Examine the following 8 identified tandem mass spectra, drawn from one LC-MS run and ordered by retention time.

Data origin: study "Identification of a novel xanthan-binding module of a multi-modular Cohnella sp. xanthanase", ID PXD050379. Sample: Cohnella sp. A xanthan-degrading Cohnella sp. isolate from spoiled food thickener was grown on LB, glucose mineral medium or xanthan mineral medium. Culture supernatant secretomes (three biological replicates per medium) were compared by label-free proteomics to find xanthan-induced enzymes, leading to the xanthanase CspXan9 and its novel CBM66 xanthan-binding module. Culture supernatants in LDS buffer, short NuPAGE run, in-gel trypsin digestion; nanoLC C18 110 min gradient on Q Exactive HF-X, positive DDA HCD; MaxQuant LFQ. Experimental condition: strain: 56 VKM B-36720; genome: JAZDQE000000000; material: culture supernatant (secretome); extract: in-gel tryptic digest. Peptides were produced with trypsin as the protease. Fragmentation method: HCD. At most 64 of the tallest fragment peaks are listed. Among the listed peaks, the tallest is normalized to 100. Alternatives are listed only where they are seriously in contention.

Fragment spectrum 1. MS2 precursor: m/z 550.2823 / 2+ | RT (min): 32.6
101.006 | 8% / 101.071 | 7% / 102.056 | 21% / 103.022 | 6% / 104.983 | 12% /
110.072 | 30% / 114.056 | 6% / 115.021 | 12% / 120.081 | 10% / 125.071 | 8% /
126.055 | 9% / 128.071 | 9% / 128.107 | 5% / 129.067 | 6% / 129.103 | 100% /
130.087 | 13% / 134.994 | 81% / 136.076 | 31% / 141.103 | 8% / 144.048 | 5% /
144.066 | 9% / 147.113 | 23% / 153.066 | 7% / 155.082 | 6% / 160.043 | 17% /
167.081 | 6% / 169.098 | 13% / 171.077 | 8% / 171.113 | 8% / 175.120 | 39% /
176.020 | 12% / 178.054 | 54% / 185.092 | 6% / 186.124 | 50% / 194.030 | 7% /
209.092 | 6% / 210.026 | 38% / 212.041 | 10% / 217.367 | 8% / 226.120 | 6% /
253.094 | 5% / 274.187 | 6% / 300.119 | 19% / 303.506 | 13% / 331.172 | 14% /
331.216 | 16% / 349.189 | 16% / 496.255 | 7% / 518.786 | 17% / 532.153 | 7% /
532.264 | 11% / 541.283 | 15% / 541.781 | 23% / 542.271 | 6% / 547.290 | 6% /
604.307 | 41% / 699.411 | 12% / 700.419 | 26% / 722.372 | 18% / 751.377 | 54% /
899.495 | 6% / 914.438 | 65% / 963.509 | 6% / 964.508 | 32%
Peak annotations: y1 +R = 175.120, y2 +V = 274.187, y5 +TDG = 547.290, y6 +G = 604.307, y7 +F = 751.377, y8 +Y = 914.438, b2 +GK = 186.124, b3 +Y = 349.189, b4 +F = 496.255, b2-NH3 = 169.098, precursor-H2O(2+) = 541.283, imm. F = 120.081, imm. Y = 136.076
First choice: GKYFGTDGVR - near certain

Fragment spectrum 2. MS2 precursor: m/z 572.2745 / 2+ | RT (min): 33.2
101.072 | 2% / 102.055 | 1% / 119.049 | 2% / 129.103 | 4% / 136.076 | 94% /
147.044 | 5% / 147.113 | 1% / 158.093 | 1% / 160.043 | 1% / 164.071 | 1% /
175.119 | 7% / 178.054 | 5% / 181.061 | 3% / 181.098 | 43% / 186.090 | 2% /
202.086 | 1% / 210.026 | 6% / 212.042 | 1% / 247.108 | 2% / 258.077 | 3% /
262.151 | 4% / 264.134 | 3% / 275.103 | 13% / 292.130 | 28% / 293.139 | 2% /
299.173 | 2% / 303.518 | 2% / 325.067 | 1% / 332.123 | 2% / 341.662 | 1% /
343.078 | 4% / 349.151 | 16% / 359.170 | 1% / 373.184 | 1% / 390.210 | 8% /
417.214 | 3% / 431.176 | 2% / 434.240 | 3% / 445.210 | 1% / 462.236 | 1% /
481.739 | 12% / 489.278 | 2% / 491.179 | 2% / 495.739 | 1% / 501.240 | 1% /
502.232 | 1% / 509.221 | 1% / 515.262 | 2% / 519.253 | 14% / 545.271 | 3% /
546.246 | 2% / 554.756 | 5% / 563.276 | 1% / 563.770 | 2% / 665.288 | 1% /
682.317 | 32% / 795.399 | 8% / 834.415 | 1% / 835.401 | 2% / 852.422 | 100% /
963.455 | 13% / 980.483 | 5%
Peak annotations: y1 +R = 175.119, y2 +S = 262.151, y3 +Q = 390.210, y4 +E = 519.253, y5 +Y = 682.317, y5(2+) = 341.662, y6 +L = 795.399, y7 +G = 852.422, y8 +Q = 980.483, b2 +YQ = 292.130, b3 +G = 349.151, b4 +L = 462.236, y1-NH3 = 158.093, y3-NH3 = 373.184, y4-H2O = 501.240, y4-NH3 = 502.232, y5-NH3 = 665.288, y7-H2O = 834.415, y7-NH3 = 835.401, y8-NH3 = 963.455, y8-H2O(2+) = 481.739, b2-NH3 = 275.103, b3-NH3 = 332.123, b4-NH3 = 445.210, a2 = 264.134, a4 = 434.240, precursor-H2O(2+) = 563.276, int. QG = 186.090, int. QGL = 299.173, imm. Q = 101.072, imm. E = 102.055, imm. Y = 136.076
First choice: YQGLYEQSR - near certain

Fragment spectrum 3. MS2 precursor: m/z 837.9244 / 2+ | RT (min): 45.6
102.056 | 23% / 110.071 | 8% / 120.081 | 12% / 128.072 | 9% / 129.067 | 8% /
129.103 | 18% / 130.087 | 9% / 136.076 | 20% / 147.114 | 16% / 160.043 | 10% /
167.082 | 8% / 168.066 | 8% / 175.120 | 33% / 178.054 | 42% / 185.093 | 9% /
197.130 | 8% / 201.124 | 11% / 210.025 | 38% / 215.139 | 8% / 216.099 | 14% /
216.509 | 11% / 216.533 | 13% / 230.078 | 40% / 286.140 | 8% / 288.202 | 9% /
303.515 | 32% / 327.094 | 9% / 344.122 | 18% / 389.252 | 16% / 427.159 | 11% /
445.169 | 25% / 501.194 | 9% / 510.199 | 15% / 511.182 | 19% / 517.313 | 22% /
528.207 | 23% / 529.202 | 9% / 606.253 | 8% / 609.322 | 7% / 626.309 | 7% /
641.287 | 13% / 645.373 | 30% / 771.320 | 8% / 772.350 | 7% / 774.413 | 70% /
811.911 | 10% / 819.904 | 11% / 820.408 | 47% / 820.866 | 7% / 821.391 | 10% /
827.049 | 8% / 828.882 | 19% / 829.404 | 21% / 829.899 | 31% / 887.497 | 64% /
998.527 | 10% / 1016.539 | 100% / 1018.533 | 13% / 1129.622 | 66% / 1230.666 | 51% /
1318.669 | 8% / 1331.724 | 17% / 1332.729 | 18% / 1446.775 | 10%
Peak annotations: y1 +R = 175.120, y2 +L = 288.202, y3 +T = 389.252, y4 +Q = 517.313, y5 +Q = 645.373, y6 +E = 774.413, y7 +I = 887.497, y8 +E = 1016.539, y9 +L = 1129.622, y10 +T = 1230.666, y11 +T = 1331.724, b2 +ND = 230.078, b3 +N = 344.122, b4 +T = 445.169, y8-H2O = 998.527, b3-NH3 = 327.094, b4-H2O = 427.159, b5-H2O = 528.207, b6-H2O = 641.287, b7-NH3 = 771.320, precursor-NH3(2+) = 829.404, int. TL-H2O = 197.130, int. TL = 215.139, int. NT = 216.099, imm. E = 102.056, precursor-NH3(2+)+i = 829.899, y11+i = 1332.729
First choice: NDNTTLEIEQQTLR - very likely; else NDNTTLELEQQTLR - long shot
These differ only by I and L, which have the same mass.

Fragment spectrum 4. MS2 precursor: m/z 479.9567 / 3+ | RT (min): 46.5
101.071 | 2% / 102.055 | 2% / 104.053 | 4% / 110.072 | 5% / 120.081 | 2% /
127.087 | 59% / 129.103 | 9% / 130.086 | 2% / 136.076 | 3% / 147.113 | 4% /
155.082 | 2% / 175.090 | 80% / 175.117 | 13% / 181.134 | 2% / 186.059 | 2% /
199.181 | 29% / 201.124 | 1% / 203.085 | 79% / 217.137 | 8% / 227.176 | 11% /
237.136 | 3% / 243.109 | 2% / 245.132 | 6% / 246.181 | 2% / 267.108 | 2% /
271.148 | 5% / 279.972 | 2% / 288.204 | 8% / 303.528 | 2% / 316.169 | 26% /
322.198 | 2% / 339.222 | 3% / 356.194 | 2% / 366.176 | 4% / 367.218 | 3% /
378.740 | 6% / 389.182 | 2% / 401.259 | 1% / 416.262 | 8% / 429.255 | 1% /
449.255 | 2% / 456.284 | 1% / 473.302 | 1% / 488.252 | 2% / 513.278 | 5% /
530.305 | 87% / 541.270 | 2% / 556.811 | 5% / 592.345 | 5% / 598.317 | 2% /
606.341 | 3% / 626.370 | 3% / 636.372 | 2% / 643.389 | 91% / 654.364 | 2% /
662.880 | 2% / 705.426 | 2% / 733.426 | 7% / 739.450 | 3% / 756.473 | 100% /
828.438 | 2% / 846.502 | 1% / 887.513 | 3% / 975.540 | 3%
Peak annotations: y1 +K = 147.113, y2 +V = 246.181, y4 +QV = 473.302, y5 +Y = 636.372, y6 +P = 733.426, y6(2+) = 367.218, y7 +L = 846.502, y8 +E = 975.540, y9(2+) +H = 556.811, y10(2+) +V = 606.341, y11(2+) +I = 662.880, b2 +II = 227.176, b5 +VHE = 592.345, b6 +L = 705.426, y1-H2O = 129.103, y1-NH3 = 130.086, y4-NH3 = 456.284, y11-NH3(2+) = 654.364, a2 = 199.181, imm. Q = 101.071, imm. E = 102.055, imm. H = 110.072, imm. Y = 136.076
First choice: IIVHELPYQVVK - very likely

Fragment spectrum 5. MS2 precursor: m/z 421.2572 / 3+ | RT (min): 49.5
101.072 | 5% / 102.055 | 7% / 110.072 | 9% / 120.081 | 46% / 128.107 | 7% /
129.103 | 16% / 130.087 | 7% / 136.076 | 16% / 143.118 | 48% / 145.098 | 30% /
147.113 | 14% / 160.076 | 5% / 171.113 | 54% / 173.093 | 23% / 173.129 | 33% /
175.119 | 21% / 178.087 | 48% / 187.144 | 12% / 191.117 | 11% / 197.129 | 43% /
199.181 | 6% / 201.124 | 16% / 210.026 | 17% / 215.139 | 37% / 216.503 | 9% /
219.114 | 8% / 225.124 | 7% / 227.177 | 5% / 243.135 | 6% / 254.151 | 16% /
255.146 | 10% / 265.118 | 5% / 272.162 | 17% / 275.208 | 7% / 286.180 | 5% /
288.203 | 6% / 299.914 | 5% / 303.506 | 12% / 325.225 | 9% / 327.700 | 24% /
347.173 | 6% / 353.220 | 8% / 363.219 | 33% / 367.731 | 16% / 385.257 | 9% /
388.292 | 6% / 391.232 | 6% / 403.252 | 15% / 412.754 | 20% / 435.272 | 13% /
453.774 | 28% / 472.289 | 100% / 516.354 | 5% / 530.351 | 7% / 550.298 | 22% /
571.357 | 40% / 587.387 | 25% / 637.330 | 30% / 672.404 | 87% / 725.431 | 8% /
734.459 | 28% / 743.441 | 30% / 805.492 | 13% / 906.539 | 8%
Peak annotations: y1 +K = 147.113, y2 +K = 275.208, y3 +L = 388.292, y4 +Q = 516.354, y5 +A = 587.387, y6 +F = 734.459, y6(2+) = 367.731, y7 +A = 805.492, y7(2+) = 403.252, y8 +T = 906.539, y8(2+) = 453.774, b2 +EL = 243.135, y1-H2O = 129.103, y1-NH3 = 130.087, b2-H2O = 225.124, a1 = 102.055, a2 = 215.139, int. FAQ = 347.173, imm. Q = 101.072, imm. F = 120.081
First choice: ELITAFAQLKK - near certain

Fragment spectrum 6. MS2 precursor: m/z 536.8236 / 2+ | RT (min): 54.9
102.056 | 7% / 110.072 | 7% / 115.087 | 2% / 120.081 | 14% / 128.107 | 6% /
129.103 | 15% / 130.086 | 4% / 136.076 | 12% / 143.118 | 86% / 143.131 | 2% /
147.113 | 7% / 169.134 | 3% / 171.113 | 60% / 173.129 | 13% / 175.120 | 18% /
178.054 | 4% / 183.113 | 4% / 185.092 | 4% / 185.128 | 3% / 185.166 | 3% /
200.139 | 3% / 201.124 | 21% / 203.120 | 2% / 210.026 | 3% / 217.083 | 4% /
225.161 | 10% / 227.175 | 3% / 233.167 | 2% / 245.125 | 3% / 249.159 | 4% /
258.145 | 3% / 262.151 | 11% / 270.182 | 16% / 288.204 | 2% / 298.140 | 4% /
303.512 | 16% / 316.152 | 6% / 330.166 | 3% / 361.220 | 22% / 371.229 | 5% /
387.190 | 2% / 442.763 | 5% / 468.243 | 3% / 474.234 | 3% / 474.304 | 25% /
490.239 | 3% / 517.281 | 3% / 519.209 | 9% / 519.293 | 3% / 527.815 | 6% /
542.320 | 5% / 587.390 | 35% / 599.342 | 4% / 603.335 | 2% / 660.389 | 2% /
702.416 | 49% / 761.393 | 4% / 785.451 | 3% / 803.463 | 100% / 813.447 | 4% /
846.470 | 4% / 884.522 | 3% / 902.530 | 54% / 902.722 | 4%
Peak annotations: y1 +R = 175.120, y2 +S = 262.151, y3 +V = 361.220, y4 +L = 474.304, y5 +L = 587.390, y6 +D = 702.416, y7 +T = 803.463, y8 +V = 902.530, b2 +GI = 171.113, b3 +V = 270.182, b4 +T = 371.229, b6 +DL = 599.342, y2-NH3 = 245.125, y7-H2O = 785.451, y8-H2O = 884.522, y8-H2O(2+) = 442.763, b5-H2O = 468.243, a2 = 143.118, precursor-H2O(2+) = 527.815, int. VT-CO = 173.129, int. VT-H2O = 183.113, int. VT = 201.124, int. TD = 217.083, int. LL = 227.175, int. VTD-H2O = 298.140, int. VTD = 316.152, int. TDL = 330.166
First choice: GIVTDLLVSR - very likely

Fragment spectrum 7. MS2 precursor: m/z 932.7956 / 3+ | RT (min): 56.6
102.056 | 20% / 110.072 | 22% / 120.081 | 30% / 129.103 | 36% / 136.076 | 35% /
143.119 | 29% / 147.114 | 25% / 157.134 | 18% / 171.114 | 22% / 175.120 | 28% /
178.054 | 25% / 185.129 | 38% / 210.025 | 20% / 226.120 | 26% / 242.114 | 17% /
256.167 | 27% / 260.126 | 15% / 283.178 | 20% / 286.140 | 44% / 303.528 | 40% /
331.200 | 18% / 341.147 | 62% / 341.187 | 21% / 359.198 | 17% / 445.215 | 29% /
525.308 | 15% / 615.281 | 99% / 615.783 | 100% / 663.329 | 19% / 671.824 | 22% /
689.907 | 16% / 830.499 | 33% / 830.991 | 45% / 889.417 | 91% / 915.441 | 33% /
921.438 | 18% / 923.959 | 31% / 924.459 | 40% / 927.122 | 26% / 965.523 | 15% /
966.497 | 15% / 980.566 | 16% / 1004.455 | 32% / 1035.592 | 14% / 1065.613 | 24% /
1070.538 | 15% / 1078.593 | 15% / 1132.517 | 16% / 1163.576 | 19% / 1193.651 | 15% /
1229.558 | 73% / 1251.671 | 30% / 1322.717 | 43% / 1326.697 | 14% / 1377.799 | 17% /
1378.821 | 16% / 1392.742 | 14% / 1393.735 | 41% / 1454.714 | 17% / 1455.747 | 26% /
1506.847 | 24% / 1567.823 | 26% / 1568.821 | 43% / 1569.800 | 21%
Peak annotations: y1 +R = 175.120, y5 = 663.329, y7 +PE = 889.417, y7(2+) = 445.215, y8 +D = 1004.455, y9 +Q = 1132.517, y10 +P = 1229.558, y10(2+) = 615.281, y11(2+) +L = 671.824, b2 +GL = 171.114, b3 +D = 286.140, b10 = 965.523, b11 +I = 1078.593, b14 +NFD = 1454.714, b15 +L = 1567.823, a2 = 143.119, precursor-NH3(3+) = 927.122, int. PQD = 341.147, imm. E = 102.056, imm. H = 110.072, imm. F = 120.081, imm. Y = 136.076, y10(2+)+i = 615.783, b15+i = 1568.821
First choice: GLDVSGVTHVINFDLPQDPESYTHR - very likely

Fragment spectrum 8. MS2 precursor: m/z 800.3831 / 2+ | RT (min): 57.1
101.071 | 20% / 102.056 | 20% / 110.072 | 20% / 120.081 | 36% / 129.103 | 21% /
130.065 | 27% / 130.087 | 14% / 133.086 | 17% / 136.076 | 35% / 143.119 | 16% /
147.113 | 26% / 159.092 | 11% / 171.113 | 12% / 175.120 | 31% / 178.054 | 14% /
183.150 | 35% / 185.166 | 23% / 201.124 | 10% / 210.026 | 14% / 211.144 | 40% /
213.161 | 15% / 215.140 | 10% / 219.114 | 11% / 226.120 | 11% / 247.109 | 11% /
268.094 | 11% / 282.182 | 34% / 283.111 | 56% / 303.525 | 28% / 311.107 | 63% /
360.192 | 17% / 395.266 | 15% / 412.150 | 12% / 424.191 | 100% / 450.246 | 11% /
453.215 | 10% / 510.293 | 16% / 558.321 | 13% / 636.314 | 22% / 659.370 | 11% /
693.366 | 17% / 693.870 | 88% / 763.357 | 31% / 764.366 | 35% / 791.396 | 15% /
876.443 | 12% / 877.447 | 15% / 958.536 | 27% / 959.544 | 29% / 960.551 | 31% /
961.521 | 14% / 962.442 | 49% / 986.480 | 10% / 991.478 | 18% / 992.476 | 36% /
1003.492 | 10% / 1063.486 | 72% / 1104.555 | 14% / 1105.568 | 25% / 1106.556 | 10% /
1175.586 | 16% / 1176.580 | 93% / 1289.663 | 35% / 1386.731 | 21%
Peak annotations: y1 +R = 175.120, y3 +QF = 450.246, y5 +AD = 636.314, y7 +YY = 962.442, y8 +T = 1063.486, y9 +L = 1176.580, y10 +L = 1289.663, b2 +M[+15.9949]Y = 311.107, b3 +L = 424.191, b2-CH4SO = 247.109, b3-CH4SO = 360.192, a2 = 283.111, imm. Q = 101.071, imm. F = 120.081, imm. Y = 136.076
First choice: M[+15.9949]YLLTYYADQFR - near certain